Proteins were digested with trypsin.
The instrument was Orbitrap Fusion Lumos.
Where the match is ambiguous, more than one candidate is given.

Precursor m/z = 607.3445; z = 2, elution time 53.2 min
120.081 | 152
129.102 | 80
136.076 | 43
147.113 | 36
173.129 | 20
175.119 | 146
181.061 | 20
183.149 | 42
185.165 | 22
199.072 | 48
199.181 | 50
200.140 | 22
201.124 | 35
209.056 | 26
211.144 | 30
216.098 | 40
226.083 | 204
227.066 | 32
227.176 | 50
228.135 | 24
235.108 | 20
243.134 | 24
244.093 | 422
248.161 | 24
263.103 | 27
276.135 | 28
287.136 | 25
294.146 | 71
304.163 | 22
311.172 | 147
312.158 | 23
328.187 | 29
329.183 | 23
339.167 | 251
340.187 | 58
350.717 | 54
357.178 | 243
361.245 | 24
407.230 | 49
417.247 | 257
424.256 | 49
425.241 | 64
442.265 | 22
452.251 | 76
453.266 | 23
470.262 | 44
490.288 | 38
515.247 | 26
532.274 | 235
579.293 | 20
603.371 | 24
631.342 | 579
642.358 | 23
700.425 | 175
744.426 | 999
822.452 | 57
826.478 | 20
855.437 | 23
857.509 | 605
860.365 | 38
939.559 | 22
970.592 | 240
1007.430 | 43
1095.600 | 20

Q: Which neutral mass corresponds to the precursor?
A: 1212.674 Da, which is the difference m/z − 1.00728 multiplied by 2.

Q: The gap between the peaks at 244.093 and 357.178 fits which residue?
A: The residue mass of leucine or isoleucine (L/I) is 113.084, which matches the gap of 113.085.

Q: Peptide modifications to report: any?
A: Negative.

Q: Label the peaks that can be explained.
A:
| m/z | ion |
|---|---|
| 175.119 | y1 |
| 199.181 | int(LL-CO) |
| 200.140 | int(NL-CO) |
| 216.098 | a2 |
| 226.083 | b2-H2O |
| 227.066 | b2-NH3 |
| 227.176 | int(LL) |
| 228.135 | int(NL) |
| 243.134 | int(LE) |
| 244.093 | b2 |
| 287.136 | y2-NH3 |
| 304.163 | y2 |
| 328.187 | int(LVD) |
| 329.183 | a3 |
| 339.167 | b3-H2O |
| 357.178 | b3 |
| 417.247 | y3 |
| 442.265 | a4 |
| 452.251 | b4-H2O |
| 470.262 | b4 |
| 515.247 | y4-NH3 |
| 532.274 | y4 |
| 631.342 | y5 |
| 744.426 | y6 |
| 857.509 | y7 |
| 970.592 | y8 |

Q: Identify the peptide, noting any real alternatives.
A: ENLLLVDLER
Confidence: near certain, 99%

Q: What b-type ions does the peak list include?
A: b2, b3 and b4.

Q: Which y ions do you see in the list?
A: y1, y2, y3, y4, y5, y6, y7 and y8.

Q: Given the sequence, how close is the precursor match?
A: Theoretical m/z = 607.3430, thus error = +2.5 ppm.